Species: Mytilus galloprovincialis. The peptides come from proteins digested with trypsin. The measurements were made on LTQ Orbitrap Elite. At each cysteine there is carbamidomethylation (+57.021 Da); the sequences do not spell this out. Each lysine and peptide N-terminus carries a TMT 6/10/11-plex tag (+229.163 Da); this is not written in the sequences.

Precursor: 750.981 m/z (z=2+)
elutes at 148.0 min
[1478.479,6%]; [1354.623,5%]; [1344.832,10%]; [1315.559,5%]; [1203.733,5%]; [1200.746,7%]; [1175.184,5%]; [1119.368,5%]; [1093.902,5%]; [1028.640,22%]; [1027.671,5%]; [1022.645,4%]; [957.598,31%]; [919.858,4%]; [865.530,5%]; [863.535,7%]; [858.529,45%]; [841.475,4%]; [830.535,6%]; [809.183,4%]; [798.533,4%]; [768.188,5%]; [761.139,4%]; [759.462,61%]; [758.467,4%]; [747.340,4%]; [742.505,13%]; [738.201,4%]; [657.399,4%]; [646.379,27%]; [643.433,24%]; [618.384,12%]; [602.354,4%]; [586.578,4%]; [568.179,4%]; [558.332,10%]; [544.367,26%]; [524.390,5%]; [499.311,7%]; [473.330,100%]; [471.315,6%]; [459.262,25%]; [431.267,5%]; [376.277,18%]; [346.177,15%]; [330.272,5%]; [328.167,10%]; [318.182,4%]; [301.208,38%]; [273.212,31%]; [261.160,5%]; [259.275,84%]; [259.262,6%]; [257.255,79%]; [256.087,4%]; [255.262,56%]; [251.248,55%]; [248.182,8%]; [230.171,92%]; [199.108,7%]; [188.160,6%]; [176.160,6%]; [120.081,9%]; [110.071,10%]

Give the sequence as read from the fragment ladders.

Precursor record: m/z 750.981 | charge 2+ | neutral mass 1499.947 Da.

y series (read from the C-terminus; start 19.018, water plus a proton):
y1 376.277: +357.259 = K(+229.16)
y2 473.330: +97.053 = P
y3 544.367: +71.037 = A
y4 643.433: +99.066 = V
y5 742.505: +99.072 = V
From the final y ion to the whole peptide (MH+): 758.45 = a stretch of undetermined residues

b-ion series, N-terminus onward, starting at 1.007 (a proton):
b1 301.208: +300.201 = A with the terminal +229.16
b3 499.311: +198.103 = a gap that fits P + T (order open)
b4 646.379: +147.068 = F
b5 759.462: +113.083 = L/I
b6 858.529: +99.067 = V
b7 957.598: +99.069 = V
b8 1028.640: +71.042 = A
Mass difference, last b ion to MH+ minus H2O: 454.30 = a gap that fits K(+229.16) + P (order open)

These steps get as far as A(198.103 Da)FLVVAPK, leaving the gaps open. Any L could be I.

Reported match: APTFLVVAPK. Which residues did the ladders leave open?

PT weighs 198.100, for the gap of 198.103.
Whole peptide: calculated 1499.948 Da, measured 1499.947.

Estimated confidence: very strong, 99%
Peak assignments: 120.081 = imm F; 199.108 = internal PT; 230.171 = cleaved tag; 261.160 = internal FL; 273.212 = a1; 301.208 = b1; 328.167 = internal PTF-18; 346.177 = internal PTF; 376.277 = y1; 459.262 = internal PTFL; 471.315 = a3; 473.330 = y2; 499.311 = b3; 544.367 = y3; 558.332 = internal PTFLV; 618.384 = a4; 643.433 = y4; 646.379 = b4; 657.399 = internal PTFLVV; 742.505 = y5; 759.462 = b5; 830.535 = a6; 858.529 = b6; 957.598 = b7; 1028.640 = b8